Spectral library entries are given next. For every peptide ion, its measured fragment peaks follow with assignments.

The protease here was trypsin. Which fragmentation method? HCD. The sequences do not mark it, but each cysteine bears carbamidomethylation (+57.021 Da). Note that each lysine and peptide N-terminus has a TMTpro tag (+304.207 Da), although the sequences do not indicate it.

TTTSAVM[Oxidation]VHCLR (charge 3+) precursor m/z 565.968
(110.072) 70 "Imm-H"
(155.118) 7
(158.093) 8 "y1-NH3"
(159.076) 7 "internal SA"
(166.086) 8
(175.119) 39 "y1"
(219.116) 6
(230.171) 10
(237.135) 7 "internal VH"
(244.140) 7
(286.672) 10
(288.203) 14 "y2"
(293.150) 36 "y4²⁺"
(298.097) 13 "internal HC"
(305.215) 9 "tag ion"
(323.225) 9
(330.188) 37
(339.193) 21
(342.684) 7 "y5²⁺"
(374.712) 17
(376.252) 10
(384.203) 11 "y6-CH4SO²⁺"
(388.252) 6
(406.263) 24 "b1"
(416.202) 7 "y6²⁺"
(431.207) 9 "y3-NH3"
(433.736) 6
(448.234) 53 "y3"
(489.300) 13 "b2-H2O"
(504.311) 11
(507.310) 28 "b2"
(512.281) 8
(532.284) 6
(544.634) 6 "prec-CH4SO³⁺"
(568.266) 13 "y4-NH3"
(585.293) 99 "y4"
(590.347) 23 "b3-H2O"
(608.358) 28 "b3"
(633.353) 21
(661.871) 11
(667.395) 9 "a4"
(677.379) 57 "b4-H2O"
(684.361) 66 "y5"
(695.390) 63 "b4"
(738.433) 16 "a5"
(740.376) 9
(746.437) 6
(748.417) 22 "b5-H2O"
(750.372) 9
(765.425) 6
(766.427) 96 "b5"
(767.396) 100 "y6-CH4SO"
(803.459) 11
(831.397) 19 "y6"
(837.501) 7 "a6"
(865.496) 25 "b6"
(866.467) 30 "y7-CH4SO"
(930.464) 6 "y7"
(937.505) 15 "y8-CH4SO"
(948.532) 9 "b7-CH4SO"
(1012.531) 6 "b7"
(1024.537) 16 "y9-CH4SO"
(1125.585) 8 "y10-CH4SO"
(1226.633) 9 "y11-CH4SO"
Reliability: almost certain, 99%

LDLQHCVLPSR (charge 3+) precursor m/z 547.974
(101.071) 10 "Imm-Q"
(110.072) 100 "Imm-H"
(112.087) 3 "Imm-R-NH3"
(116.071) 2
(120.081) 6
(155.093) 5
(158.093) 4 "y1-NH3"
(175.091) 4
(175.119) 22 "y1"
(185.092) 3 "internal PS"
(202.119) 2
(221.104) 5
(230.171) 5
(232.112) 5 "internal CV-CO"
(245.125) 3 "y2-NH3"
(249.098) 3
(260.107) 7 "internal CV"
(298.097) 7 "internal HC"
(299.172) 3
(305.215) 6 "tag ion"
(323.225) 12
(341.194) 2 "y3-H2O"
(342.178) 20 "y3-NH3"
(359.204) 24 "y3"
(373.190) 2 "internal CVL"
(389.251) 6
(390.304) 3 "a1"
(397.166) 4 "internal HCV"
(409.129) 2
(418.299) 11 "b1"
(419.259) 3
(433.757) 3
(434.727) 8 "y7²⁺"
(451.320) 4
(455.262) 4 "y4-NH3"
(456.268) 7 "b5²⁺"
(464.781) 3
(472.288) 19 "y4"
(490.778) 6
(510.250) 4 "internal HCVL"
(522.286) 5
(532.323) 3
(533.326) 61 "b2"
(536.283) 6 "b6²⁺"
(571.357) 26 "y5"
(579.288) 3
(606.340) 2
(618.416) 4 "a3"
(646.410) 22 "b3"
(663.437) 7
(692.339) 7
(714.362) 2 "y6-NH3"
(731.388) 51 "y6"
(746.474) 6 "a4"
(774.469) 30 "b4"
(829.399) 3
(868.447) 23 "y7"
(933.644) 2
(934.643) 8
(939.663) 3
(979.480) 4 "y8-NH3"
(996.505) 4 "y8"
(1109.592) 3 "y9"
(1224.617) 4 "y10"
Reliability: almost certain, 99%

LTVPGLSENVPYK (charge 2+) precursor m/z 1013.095
(110.072) 4
(120.081) 2
(136.076) 6 "Imm-Y"
(175.119) 7
(230.170) 15
(232.177) 2
(233.181) 6
(305.215) 15 "tag ion"
(323.225) 4
(388.288) 6
(390.304) 9 "a1"
(418.299) 27 "b1"
(419.240) 14
(451.320) 29 "y1"
(466.230) 2
(475.321) 6
(484.241) 3 "internal PGLSE"
(491.352) 2 "a2"
(501.336) 9 "b2-H2O"
(519.347) 47 "b2"
(548.372) 3
(551.299) 2
(555.316) 2
(564.405) 2
(572.411) 2
(574.389) 5
(581.257) 4
(590.420) 13 "a3"
(598.284) 7 "internal PGLSEN"
(600.405) 19 "b3-H2O"
(614.383) 3 "y2"
(617.412) 2
(618.415) 49 "b3"
(669.357) 6
(679.343) 2
(680.328) 2
(697.352) 14
(704.372) 5
(710.432) 5
(711.437) 100 "y3"
(758.403) 2
(764.934) 2
(772.488) 6 "b5"
(796.935) 2
(803.442) 3
(810.505) 9 "y4"
(857.578) 2 "a6"
(880.474) 2
(885.574) 5 "b6"
(924.550) 4 "y5"
(950.550) 2
(972.605) 3 "b7"
(1101.646) 3 "b8"
(1140.627) 5 "y7"
(1215.691) 12 "b9"
(1286.768) 4 "a10"
(1314.761) 9 "b10"
(1352.683) 4
(1390.754) 2 "y10-NH3"
(1407.783) 23 "y10"
(1865.061) 4
(1868.016) 2
(1869.030) 3
(1870.087) 3
Reliability: almost certain, 99%

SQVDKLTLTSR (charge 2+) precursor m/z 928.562
(103.226) 11
(103.230) 10
(112.087) 9 "Imm-R-NH3"
(120.081) 13
(175.119) 23 "y1"
(230.170) 28
(233.181) 9
(262.151) 6 "y2"
(305.215) 13 "tag ion"
(363.198) 6 "y3"
(392.247) 14 "b1"
(476.282) 6 "y4"
(520.306) 8 "b2"
(548.373) 8
(561.862) 10 "y7²⁺"
(562.364) 14 "y7²⁺+i"
(577.330) 7 "y5"
(619.374) 7 "b3"
(637.306) 5
(690.416) 6 "y6"
(691.421) 6
(704.881) 6
(707.362) 5
(734.401) 21 "b4"
(747.963) 5
(817.471) 12
(899.044) 6
(899.432) 8
(907.047) 11
(913.440) 6
(917.686) 6
(917.937) 10
(918.187) 8
(920.052) 29 "prec-NH3²⁺"
(966.595) 5
(967.598) 6
(1122.718) 30 "y7"
(1123.722) 36 "y7+i"
(1134.862) 5
(1135.191) 5
(1165.541) 6
(1165.869) 6
(1166.202) 7
(1171.209) 4
(1171.539) 10
(1171.875) 11
(1172.208) 8
(1238.748) 6
(1337.813) 7
(1465.875) 6
(1552.912) 7
(1626.950) 5
(1627.952) 14
(1656.965) 5
(1678.958) 10
(1681.969) 10
(1682.970) 20
(1695.978) 29
(1696.978) 51
(1698.987) 27
(1699.989) 71
(1700.993) 100
(1727.981) 5
(1728.987) 6
Reliability: almost certain, 99%

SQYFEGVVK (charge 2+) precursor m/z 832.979
(110.072) 5
(120.081) 5 "Imm-F"
(136.076) 4 "Imm-Y"
(173.150) 3
(175.157) 3
(179.170) 4
(230.171) 45
(232.177) 5
(233.181) 21
(248.194) 3
(277.118) 4 "internal FE"
(305.215) 30 "tag ion"
(323.225) 15
(334.140) 3 "internal FEG"
(364.252) 7 "a1"
(374.236) 4
(388.288) 9
(392.247) 38 "b1"
(409.274) 3
(418.299) 4
(450.317) 3
(451.321) 100 "y1"
(492.311) 10 "a2"
(502.295) 8 "b2-H2O"
(520.306) 42 "b2"
(550.390) 52 "y2"
(564.404) 8
(649.458) 12 "y3"
(655.374) 24 "a3"
(677.488) 3
(683.369) 49 "b3"
(706.479) 51 "y4"
(716.464) 3
(800.936) 4
(802.442) 15 "a4"
(808.531) 3
(817.510) 6 "y5-H2O"
(823.977) 4 "prec-H2O²⁺"
(830.437) 34 "b4"
(835.522) 22 "y5"
(931.487) 8 "a5"
(959.481) 45 "b5"
(982.591) 22 "y6"
(988.516) 3
(1016.502) 47 "b6"
(1057.513) 3
(1087.576) 19 "a7"
(1115.571) 52 "b7"
(1145.654) 13 "y7"
(1186.645) 3 "a8"
(1214.640) 28 "b8"
(1256.685) 3 "y8-NH3"
(1273.720) 5 "y8"
(1278.661) 3
(1350.703) 3
(1360.746) 9
(1432.777) 4
(1435.787) 8
(1486.802) 4
(1489.821) 6
(1503.818) 16
(1504.816) 36
(1507.828) 53
(1509.836) 37
Reliability: almost certain, 99%